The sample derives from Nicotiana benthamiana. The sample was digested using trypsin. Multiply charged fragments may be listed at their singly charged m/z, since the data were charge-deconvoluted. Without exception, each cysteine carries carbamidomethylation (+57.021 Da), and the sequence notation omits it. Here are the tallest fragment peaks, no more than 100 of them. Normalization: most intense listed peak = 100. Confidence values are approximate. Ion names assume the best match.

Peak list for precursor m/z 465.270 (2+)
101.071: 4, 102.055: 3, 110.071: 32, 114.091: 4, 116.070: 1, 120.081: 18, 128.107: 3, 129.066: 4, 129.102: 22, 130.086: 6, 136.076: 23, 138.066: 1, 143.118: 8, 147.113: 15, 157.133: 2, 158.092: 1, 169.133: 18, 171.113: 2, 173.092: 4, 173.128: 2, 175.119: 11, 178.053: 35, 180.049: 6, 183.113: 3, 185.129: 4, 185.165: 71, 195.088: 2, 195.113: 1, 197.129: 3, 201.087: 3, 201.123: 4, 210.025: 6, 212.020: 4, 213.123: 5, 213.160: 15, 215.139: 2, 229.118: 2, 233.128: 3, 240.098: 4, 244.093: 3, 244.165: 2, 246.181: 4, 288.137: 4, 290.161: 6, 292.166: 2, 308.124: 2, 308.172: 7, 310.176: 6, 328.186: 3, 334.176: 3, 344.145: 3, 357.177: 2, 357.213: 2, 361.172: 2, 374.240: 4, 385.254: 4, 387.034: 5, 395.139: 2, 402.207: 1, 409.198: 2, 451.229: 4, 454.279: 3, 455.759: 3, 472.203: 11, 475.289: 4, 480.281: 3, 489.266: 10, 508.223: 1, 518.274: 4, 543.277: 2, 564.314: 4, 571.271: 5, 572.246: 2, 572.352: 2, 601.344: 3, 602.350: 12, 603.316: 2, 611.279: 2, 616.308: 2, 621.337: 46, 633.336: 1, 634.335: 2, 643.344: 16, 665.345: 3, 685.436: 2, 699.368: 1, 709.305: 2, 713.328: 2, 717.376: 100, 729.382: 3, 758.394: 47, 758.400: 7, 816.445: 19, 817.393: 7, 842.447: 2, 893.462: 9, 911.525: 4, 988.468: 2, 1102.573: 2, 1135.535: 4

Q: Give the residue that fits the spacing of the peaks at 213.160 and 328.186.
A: The spacing comes out at 115.026. That corresponds to aspartate (D), residue mass 115.027.

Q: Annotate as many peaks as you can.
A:
  101.071 immonium Q
  129.102 y1-H2O
  130.086 y1-NH3
  147.113 y1
  185.165 a2
  213.160 b2
  246.181 y2
  310.176 b3-H2O
  328.186 b3
  344.145 internal DLD
  357.177 internal LDQ
  357.213 y3-NH3
  374.240 y3
  472.203 internal DLDQ
  489.266 y4
  602.350 y5
  699.368 y6-H2O
  717.376 y6
  816.445 y7

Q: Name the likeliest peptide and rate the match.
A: LVDLDQVK
Chance of being right: 99%

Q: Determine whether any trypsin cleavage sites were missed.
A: No missed cleavages.

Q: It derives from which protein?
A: Histone-lysine N-methyltransferase, H3 lysine-9 specific SUVH1 (SUVH1, Q93YF5, Nicotiana tabacum), residues 197 to 204 (shared; other genes: 1).